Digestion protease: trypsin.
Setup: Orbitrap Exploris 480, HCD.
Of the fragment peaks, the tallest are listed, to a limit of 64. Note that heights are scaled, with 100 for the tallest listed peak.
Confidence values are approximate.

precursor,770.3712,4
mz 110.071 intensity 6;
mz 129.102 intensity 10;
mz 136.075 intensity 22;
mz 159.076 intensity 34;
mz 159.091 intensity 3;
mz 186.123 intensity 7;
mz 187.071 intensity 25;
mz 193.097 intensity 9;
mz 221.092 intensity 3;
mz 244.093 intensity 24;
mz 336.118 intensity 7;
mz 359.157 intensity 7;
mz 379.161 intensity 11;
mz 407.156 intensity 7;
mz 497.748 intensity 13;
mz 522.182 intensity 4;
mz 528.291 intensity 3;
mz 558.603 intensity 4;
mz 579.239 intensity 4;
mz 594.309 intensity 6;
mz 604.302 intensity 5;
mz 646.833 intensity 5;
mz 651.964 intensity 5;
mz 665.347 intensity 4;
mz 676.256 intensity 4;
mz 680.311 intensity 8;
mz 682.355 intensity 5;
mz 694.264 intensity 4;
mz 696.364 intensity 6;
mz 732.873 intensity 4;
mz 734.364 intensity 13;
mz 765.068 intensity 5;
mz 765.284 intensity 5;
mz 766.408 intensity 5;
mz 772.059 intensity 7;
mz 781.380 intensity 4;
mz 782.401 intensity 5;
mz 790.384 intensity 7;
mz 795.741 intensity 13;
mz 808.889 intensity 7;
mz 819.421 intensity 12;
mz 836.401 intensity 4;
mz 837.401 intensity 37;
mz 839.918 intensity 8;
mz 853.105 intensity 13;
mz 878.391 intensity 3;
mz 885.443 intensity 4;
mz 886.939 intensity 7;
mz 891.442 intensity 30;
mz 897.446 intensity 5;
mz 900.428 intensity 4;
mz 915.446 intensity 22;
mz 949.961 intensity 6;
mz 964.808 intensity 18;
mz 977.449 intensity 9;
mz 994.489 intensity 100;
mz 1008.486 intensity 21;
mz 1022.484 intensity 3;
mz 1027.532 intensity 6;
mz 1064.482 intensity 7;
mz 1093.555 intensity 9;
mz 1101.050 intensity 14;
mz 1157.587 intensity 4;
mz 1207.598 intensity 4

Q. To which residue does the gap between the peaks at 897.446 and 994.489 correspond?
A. Delta = 97.043; match: proline (P) (residue mass 97.053).

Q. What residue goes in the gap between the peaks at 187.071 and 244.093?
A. Difference 57.022, in line with glycine (G) (residue mass 57.021).

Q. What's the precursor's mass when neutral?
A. The expression (m/z − 1.00728) × 4 evaluates to 3077.456 Da.

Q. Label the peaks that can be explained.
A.
- 594.309: y5
- 665.347: y6 +A
- 897.446: y8 +MT
- 994.489: y9 +P
- 497.748: y9++
- 1093.555: y10 +V
- 808.889: y16++
- 837.401: y17++ +G
- 558.603: y17+++
- 886.939: y18++ +V
- 915.446: y19++ +G
- 1008.486: y20++ +W
- 1101.050: y22++ +GK
- 734.364: y22+++
- 1157.587: y23++ +I
- 772.059: y23+++
- 795.741: y24+++ +A
- 819.421: y25+++ +A
- 853.105: y26+++ +T
- 891.442: y27+++ +D
- 964.808: y29+++ +GY
- 187.071: b2 +DA
- 244.093: b3 +G
- 407.156: b4 +Y
- 522.182: b5 +D
- 694.264: b7 +TA
- 878.391: b9 +AI
- 676.256: b7-H2O
- 159.076: a2
- 379.161: a4
- 186.123: internal GK
- 193.097: internal GY-CO
- 221.092: internal GY
- 336.118: internal GYD
- 359.157: internal DTAA
- 110.071: immonium H
- 136.075: immonium Y
- 159.091: immonium W

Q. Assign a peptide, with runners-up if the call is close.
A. DAGYDTAAIGKWGVGGGGQSHVPMTAGPHQR
Chance of being right: 99%